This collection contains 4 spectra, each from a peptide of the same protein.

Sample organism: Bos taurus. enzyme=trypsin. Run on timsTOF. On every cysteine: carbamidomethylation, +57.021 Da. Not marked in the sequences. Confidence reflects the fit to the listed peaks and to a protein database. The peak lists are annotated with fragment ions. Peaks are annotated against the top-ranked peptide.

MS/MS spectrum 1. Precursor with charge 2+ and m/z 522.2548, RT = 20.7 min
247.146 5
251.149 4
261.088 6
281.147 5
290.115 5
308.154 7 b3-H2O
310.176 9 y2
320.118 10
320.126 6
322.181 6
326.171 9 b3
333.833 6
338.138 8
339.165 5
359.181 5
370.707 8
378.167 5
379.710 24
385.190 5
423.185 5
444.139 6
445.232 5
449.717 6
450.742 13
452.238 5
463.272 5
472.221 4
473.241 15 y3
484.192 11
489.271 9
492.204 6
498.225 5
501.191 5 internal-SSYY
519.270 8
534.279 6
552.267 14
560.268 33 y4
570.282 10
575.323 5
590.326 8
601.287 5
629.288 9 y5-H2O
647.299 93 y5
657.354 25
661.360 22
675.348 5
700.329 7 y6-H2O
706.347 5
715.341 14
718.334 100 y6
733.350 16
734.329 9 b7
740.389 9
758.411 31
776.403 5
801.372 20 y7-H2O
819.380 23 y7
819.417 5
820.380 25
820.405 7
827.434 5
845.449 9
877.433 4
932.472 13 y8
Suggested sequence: [-17.0265]-QITASSYYK - secure, 99%

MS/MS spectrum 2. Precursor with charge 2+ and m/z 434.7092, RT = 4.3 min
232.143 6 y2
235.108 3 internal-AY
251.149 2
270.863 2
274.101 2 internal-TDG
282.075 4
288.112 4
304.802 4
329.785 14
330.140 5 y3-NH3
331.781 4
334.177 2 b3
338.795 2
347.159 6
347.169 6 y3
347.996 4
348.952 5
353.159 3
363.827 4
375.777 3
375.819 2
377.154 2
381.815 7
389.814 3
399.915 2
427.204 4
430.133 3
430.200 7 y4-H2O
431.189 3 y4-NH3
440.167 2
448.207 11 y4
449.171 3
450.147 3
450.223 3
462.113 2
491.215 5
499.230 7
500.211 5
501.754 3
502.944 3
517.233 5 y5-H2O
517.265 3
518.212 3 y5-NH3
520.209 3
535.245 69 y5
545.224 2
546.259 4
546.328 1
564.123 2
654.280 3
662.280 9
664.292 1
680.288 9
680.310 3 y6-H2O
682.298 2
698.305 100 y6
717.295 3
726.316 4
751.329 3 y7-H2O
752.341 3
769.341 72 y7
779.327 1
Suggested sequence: VAYSTDGR - secure, 99%

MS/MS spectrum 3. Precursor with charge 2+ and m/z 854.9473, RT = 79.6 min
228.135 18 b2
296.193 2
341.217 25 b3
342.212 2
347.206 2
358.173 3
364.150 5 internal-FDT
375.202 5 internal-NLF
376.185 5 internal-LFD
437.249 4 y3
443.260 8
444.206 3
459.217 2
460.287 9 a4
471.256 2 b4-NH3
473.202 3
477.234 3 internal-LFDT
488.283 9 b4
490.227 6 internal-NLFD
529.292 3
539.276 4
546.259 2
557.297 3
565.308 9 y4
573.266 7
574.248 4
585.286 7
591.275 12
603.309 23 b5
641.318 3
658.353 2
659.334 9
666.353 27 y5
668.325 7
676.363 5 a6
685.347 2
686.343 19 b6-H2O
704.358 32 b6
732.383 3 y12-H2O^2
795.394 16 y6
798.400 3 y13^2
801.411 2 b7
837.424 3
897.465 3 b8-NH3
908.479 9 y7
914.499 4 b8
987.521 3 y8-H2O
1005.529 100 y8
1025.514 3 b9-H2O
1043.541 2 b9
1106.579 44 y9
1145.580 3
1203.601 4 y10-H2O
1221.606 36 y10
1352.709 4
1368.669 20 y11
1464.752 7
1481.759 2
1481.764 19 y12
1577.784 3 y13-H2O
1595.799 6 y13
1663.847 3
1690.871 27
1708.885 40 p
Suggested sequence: INLFDTPLETQYVR - secure, 99%

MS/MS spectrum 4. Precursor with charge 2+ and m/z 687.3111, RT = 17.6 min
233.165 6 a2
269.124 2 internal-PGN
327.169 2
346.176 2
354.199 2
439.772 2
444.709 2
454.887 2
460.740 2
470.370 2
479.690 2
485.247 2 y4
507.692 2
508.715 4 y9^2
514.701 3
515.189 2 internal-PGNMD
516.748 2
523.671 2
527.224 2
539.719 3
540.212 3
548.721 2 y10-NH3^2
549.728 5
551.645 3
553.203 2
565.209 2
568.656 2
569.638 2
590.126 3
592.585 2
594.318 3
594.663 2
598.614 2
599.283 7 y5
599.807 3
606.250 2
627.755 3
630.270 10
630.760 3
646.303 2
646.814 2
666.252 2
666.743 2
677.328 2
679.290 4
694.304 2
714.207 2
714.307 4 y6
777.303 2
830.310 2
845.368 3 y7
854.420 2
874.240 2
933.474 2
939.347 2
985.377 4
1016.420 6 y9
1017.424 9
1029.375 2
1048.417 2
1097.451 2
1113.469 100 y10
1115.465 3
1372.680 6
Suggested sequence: IFPGNMDNNSHK - secure, 99%

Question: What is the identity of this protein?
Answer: Lactadherin (MFGE8, Q95114).

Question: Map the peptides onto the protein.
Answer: VAYSTDGR (199-206), INLFDTPLETQYVR (233-246), QITASSYYK (285-293), IFPGNMDNNSHK (383-394).

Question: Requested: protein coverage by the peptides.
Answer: They cover 10% of the protein, 43 of its 427 residues.